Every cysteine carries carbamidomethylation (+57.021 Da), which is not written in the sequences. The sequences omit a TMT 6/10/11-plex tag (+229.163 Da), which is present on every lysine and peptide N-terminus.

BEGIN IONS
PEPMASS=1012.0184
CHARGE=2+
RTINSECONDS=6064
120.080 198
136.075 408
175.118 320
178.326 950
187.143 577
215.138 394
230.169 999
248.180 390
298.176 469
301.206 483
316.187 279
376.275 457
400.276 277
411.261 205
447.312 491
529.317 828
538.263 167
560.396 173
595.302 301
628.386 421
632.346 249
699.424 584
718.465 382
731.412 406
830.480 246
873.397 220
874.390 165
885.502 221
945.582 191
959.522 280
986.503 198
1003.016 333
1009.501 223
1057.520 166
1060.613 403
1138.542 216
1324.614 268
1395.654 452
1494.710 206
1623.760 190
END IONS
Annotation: 120.080 = immonium F, 175.118 = y1, 230.169 = cleaved tag, 301.206 = b1, 400.276 = b2, 529.317 = b3, 538.263 = y4, 628.386 = b4, 699.424 = b5, 885.502 = b6, 1003.016 = precursor-H2O 2+, 1009.501 = y8, 1138.542 = y9, 1324.614 = y10, 1395.654 = y11, 1494.710 = y12, 1623.760 = y13
ID: AVEVAWETLQEEFSR (almost certain, 99%)
PTMs: only the fixed ones
Calculated mass: 2022.0261 Da
Bonds covered: 9 of 14
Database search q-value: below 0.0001
From protein: Dynamin-like GTPase OPA1, mitochondrial (OPA1, O60313)
Species: Homo sapiens
Measured neutral mass: 2022.022 Da

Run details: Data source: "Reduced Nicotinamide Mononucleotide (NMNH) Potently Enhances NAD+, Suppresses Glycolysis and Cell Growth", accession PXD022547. The sample was sourced from Homo sapiens. Experimental condition: material: cultured cells. Proteins were cut into peptides with trypsin. Instrument = Orbitrap Fusion Lumos; fragmentation = HCD.